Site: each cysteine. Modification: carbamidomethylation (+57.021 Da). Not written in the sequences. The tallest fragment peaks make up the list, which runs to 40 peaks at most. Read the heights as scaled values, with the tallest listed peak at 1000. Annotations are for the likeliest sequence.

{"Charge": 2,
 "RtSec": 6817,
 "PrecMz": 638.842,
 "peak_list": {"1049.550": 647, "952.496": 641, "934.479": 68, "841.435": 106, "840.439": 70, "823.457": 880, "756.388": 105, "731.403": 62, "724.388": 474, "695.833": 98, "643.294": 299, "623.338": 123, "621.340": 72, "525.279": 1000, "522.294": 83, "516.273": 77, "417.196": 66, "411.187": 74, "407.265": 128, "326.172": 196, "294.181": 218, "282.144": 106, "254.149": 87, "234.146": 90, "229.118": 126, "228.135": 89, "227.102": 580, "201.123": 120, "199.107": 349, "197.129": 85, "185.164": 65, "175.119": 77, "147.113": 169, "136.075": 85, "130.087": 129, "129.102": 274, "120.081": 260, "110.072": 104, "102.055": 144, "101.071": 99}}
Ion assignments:
* 525.279 = y9++
* 823.457 = y7
* 1049.550 = y9
* 952.496 = y8
* 227.102 = int. PE
* 724.388 = y6
* 199.107 = int. PE-CO
* 643.294 = int. PEVTTD
* 129.102 = y1-H2O
* 120.081 = immonium F
* 294.181 = y2
* 326.172 = int. PEV
* 147.113 = y1
* 102.055 = immonium E
* 130.087 = y1-NH3
* 407.265 = y3
* 229.118 = int. EV
* 623.338 = y5
* 201.123 = int. VT
* 228.135 = b3
* 522.294 = y4
* 516.273 = y9-H2O++
* 417.196 = int. VTTD
Suggested sequence: GGIPEVTTDIFK (firm, 99%)
Modified residues: none
Elemental formula: C58H93N13O19
Intensity explained: 83%
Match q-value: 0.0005
Organism: Saccharomyces cerevisiae
Observed mass: 1275.669 Da
Residues the ladder does not order: G1-I3

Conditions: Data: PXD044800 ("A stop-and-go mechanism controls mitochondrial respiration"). Sample species: Saccharomyces cerevisiae. Sample details: material: mitochondria. The proteins underwent trypsin digestion. For these measurements the instrument was Orbitrap Exploris 480.